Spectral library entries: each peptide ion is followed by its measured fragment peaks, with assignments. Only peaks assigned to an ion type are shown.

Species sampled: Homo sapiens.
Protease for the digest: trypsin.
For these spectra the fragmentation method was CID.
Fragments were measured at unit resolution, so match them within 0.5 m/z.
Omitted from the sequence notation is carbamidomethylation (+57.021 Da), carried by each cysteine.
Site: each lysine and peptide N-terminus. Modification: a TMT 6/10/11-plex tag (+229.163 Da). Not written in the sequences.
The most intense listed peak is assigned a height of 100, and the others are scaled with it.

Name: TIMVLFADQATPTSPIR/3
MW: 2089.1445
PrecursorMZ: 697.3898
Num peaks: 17
385.20 14 y3
472.13 8 y4
573.23 3 y5
575.16 5 b3
660.67 100 b10++
670.29 60 y6
674.26 11 b4
675.37 6 b4 isotope
711.20 39 b11++
771.31 30 y7
772.34 18 y7 isotope
787.34 20 b5
842.35 7 y8
844.83 18 b14-H2O++ or b14-NH3++
934.42 8 b6
1005.48 4 b7
1120.43 3 b8
Estimated confidence: 99%

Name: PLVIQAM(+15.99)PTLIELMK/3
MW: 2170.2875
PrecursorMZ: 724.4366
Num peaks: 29
376.24 84 y1
377.25 16 y1 isotope
499.86 8 b7++
507.30 100 y2
508.21 9 y2 isotope
587.37 14 y8++
599.15 17 b9++
620.20 35 y3
621.20 11 y3 isotope
646.27 48 b10-H2O++
655.34 31 b10++
660.85 12 y9++
687.35 52 y10-H2O++
696.40 6 y10++
703.16 20 b11-H2O++
712.14 81 b11++
749.41 48 y4
750.48 8 y4 isotope
760.38 7 y11++
776.48 57 b12++
780.45 10 b5
833.07 89 b13++
851.50 10 b6
862.28 23 y5
889.42 9 b14-H2O++
898.56 41 b14++
998.52 42 b7
999.49 13 b7 isotope
1309.82 8 b10
Estimated confidence: 99%

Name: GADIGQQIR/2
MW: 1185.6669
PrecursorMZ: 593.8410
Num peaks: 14
175.07 3 y1
301.15 3 y5++
399.14 2 y3-NH3
473.25 2 b3
584.88 28 prec-H2O++
586.22 100 b4
587.24 12 b4 isotope
601.31 79 y5
602.29 9 y5 isotope
643.27 3 b5
714.27 4 y6
899.25 8 b7
1012.48 7 b8
1013.34 2 b8 isotope
Estimated confidence: 85%
Other possibilities: GAIDGQQIR, probability 10%